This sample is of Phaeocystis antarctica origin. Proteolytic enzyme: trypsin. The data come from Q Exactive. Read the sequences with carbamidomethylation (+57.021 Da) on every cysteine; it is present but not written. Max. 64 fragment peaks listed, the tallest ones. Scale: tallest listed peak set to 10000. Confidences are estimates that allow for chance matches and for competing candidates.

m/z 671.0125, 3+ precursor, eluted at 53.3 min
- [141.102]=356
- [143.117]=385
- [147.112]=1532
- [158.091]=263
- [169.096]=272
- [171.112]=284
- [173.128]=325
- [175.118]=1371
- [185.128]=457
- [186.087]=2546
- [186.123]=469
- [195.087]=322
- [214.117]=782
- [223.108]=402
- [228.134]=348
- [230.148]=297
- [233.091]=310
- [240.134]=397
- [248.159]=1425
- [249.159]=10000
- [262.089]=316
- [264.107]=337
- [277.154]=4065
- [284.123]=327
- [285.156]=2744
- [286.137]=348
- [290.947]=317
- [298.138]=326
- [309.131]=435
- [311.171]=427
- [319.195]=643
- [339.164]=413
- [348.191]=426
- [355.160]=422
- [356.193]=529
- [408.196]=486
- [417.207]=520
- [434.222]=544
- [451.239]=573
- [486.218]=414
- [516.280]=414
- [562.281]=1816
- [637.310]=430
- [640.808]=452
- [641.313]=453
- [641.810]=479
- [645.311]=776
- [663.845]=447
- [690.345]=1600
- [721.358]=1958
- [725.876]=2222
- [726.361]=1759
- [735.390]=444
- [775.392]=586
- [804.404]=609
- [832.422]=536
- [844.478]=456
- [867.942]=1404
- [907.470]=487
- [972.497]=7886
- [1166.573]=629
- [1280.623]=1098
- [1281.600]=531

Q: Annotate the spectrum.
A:
* 141.102 = internal-PA-CO
* 143.117 = internal-VA-CO
* 147.112 = y1
* 158.091 = internal-AN-CO
* 169.096 = internal-PA
* 171.112 = internal-VA
* 185.128 = internal-LA
* 186.087 = internal-AN
* 186.123 = internal-NV-CO
* 195.087 = internal-GH
* 214.117 = internal-NV
* 230.148 = y2-H2O
* 248.159 = y2
* 249.159 = a2
* 277.154 = b2
* 285.156 = internal-ANV
* 298.138 = internal-PAE
* 309.131 = internal-NGH
* 319.195 = y3
* 348.191 = b3
* 356.193 = internal-ANVA
* 408.196 = internal-VNGH
* 434.222 = y4
* 562.281 = y6
* 640.808 = y13++
* 641.313 = y13++ M+1
* 641.810 = y13++ M+2
* 690.345 = y14++
* 775.392 = y16++
* 804.404 = y8
* 832.422 = y17++
* 867.942 = y18++
* 972.497 = y10
* 1166.573 = y12
* 1280.623 = y13

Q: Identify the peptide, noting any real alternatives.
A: YLANVAVNGHPAELGADATK, very strong, 99%

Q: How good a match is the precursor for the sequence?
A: That is an error of -0.7 ppm, since the calculated m/z is 671.0130.

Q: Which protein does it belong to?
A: Pyruvate carboxylase (PANT1444_LOCUS3709, A0A7S0HFK9), residues 515 to 534.

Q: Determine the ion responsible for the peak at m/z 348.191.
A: m/z 348.191: b3, the first 3 residues (YLA), charge 1+.